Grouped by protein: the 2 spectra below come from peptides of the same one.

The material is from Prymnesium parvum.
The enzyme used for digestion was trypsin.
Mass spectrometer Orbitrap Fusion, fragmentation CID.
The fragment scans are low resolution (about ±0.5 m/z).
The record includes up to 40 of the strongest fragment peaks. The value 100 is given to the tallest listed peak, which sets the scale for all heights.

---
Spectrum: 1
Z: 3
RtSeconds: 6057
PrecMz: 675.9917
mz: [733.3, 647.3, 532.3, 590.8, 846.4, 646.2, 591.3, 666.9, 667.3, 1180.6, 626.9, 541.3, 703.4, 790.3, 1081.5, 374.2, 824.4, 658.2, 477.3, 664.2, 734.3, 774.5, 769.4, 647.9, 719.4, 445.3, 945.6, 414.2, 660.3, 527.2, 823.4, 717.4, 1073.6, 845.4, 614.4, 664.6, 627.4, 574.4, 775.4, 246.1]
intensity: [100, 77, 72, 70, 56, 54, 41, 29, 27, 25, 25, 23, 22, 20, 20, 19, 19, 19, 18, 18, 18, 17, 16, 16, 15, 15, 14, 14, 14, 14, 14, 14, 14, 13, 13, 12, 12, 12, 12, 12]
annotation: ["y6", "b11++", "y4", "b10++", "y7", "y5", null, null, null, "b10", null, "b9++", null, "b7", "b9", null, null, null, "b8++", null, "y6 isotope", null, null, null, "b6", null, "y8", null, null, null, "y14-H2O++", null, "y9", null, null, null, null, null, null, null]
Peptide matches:
#1 FQSINEAYQVLSNPEMR [high, 99%]

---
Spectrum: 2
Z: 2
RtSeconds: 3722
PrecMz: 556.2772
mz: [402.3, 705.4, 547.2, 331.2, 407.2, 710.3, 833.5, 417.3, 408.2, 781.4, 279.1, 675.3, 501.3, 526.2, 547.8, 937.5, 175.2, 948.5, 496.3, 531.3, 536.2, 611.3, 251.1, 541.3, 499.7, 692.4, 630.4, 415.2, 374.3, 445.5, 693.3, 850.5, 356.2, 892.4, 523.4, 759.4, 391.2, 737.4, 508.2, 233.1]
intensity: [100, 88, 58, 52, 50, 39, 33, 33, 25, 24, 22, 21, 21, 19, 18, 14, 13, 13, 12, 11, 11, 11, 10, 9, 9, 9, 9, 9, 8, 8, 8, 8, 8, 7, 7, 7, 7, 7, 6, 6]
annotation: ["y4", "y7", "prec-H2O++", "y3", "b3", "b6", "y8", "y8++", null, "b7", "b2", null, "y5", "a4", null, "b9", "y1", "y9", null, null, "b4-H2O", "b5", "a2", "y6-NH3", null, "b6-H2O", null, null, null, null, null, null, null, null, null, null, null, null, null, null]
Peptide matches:
#1 YDQFGVAGVR [high, 99%]

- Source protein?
  Uncharacterized protein (AB1Y20_017101, A0AB34IBE3).

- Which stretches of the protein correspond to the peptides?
  FQSINEAYQVLSNPEMR (105-121), YDQFGVAGVR (124-133).

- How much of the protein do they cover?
  7%, that is 27 of 414 residues.